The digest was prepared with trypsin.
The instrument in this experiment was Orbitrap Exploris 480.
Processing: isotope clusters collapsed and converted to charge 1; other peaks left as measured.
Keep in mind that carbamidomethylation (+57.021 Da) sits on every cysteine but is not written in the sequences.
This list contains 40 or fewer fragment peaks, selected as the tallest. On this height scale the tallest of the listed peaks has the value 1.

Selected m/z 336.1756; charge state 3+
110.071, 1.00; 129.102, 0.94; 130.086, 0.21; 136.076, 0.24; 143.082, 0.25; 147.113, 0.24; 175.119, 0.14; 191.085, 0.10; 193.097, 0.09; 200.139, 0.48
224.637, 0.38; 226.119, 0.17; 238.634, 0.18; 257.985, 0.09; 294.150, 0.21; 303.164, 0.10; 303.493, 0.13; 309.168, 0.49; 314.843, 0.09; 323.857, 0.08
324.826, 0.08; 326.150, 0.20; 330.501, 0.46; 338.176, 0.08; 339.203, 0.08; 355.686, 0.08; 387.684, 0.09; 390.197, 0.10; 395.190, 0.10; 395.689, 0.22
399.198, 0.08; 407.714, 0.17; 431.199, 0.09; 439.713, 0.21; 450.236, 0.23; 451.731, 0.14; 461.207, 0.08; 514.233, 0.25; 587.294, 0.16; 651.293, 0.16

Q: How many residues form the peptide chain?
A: Residue count: 8.

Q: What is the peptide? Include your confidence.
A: KNIHGYM(ox)K
Estimated confidence: 0.99

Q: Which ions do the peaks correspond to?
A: y1 at 147.113; y2 at 294.150; y4 at 514.233; y5 at 651.293; y5++ at 326.150; y7++ at 439.713; y1-H2O at 129.102; y1-NH3 at 130.086; y4-CH4SO at 450.236; y5-CH4SO at 587.294; y7-CH4SO++ at 407.714; y7-NH3++ at 431.199; b2-NH3 at 226.119; b3-NH3 at 339.203; b4-NH3++ at 238.634; precursor-CH4SO+++ at 314.843; precursor-NH3+++ at 330.501; imm(H) at 110.071; imm(Y) at 136.076